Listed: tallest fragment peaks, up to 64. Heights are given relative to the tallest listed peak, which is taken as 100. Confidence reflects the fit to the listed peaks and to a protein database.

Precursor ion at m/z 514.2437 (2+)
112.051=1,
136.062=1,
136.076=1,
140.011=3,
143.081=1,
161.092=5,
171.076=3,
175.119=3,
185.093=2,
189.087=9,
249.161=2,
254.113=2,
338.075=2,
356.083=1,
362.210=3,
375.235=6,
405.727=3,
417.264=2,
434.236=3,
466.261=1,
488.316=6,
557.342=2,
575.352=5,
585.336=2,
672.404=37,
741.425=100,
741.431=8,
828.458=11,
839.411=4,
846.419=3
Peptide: TSS(ph)PSLSLR (0.99)
Molecular formula: C39H71N12O18P
Monoisotopic mass: 1026.4747 Da
Matched intensity: 84%
Source protein: HECT domain-containing protein (A0A913XY59)
Order not fixed by the main ion series: T1-S2, S7-L8
Labelled peaks: y1 = 175.119, y3 = 375.235, y4 = 488.316, y5 = 575.352, y6 = 672.404, y7 = 839.411, b2 = 189.087, b3 = 356.083, y5-H2O = 557.342, y7-H3PO4 = 741.425, y8-H3PO4 = 828.458, b2-H2O = 171.076, b3-H2O = 338.075, a2 = 161.092, int(PS) = 185.093

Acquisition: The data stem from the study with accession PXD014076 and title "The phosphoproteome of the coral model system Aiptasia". The sample is from Exaiptasia diaphana. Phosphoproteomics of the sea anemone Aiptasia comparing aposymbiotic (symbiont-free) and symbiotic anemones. Digestion: trypsin. The peak lists were processed by MaxQuant, which moves fragments of known charge to their 1+ m/z.